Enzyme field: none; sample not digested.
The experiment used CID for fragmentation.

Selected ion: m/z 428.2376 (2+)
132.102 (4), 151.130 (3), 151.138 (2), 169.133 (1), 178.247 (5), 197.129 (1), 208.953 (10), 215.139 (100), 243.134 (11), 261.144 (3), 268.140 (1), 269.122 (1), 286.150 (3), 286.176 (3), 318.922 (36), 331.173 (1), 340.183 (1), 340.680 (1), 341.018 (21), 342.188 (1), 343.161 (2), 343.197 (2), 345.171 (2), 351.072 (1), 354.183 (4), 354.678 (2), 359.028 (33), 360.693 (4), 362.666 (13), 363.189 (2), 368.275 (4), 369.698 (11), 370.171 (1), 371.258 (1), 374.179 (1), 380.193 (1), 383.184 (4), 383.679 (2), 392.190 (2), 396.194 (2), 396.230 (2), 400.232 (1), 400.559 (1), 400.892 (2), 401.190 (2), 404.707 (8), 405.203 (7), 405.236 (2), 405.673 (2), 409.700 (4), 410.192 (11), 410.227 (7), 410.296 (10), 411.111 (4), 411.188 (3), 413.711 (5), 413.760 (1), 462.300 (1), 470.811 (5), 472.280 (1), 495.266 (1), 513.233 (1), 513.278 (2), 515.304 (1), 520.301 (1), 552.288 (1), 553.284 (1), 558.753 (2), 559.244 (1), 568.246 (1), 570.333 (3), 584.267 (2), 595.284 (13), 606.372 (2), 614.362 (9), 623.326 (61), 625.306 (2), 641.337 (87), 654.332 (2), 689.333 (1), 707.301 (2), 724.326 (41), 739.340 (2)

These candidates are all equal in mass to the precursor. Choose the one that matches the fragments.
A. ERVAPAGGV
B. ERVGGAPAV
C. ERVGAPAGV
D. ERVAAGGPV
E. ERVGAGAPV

E; ERVGAGAPV.

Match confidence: 0.99
Annotated peaks: 197.129 -> y2-18 | 215.139 -> y2 | 268.140 -> b2-18 | 269.122 -> b2-17 | 286.150 -> b2 | 286.176 -> y3 | 343.197 -> y4 | 360.693 -> b8-18^2+ | 369.698 -> b8^2+ | 495.266 -> b5-18 | 513.278 -> b5 | 552.288 -> b6-18 | 623.326 -> b7-18 | 641.337 -> b7